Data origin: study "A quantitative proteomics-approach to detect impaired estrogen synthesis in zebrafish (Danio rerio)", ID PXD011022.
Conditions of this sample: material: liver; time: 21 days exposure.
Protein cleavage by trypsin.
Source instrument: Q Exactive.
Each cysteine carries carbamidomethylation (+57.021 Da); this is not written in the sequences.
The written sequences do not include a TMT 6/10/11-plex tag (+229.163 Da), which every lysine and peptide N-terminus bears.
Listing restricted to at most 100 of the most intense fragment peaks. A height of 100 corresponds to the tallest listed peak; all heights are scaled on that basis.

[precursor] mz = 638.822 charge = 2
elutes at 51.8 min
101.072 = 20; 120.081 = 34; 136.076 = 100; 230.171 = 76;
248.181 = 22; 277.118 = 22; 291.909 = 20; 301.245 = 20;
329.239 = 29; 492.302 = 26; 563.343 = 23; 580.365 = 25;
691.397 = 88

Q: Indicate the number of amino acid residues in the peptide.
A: It has 8 residues.

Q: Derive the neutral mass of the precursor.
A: 1275.629 Da, obtained as 2 × (m/z − 1.00728).

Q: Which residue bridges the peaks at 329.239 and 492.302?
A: The gap comes to 163.063. The residue that fits is tyrosine (Y), residue mass 163.063.

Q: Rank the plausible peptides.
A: VYAQYEQF (95%)

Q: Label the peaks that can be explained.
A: 136.076: imm Y, 691.397: b(4), 230.171: intact tag, 120.081: imm F, 329.239: b(1), 492.302: b(2), 563.343: b(3), 277.118: y(2)-17, 101.072: imm Q, 301.245: a(1)

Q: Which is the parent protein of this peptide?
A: Fibrinogen beta chain (fgb, Q6NYE1), residues 346 to 353.

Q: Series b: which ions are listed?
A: b1, b2, b3 and b4.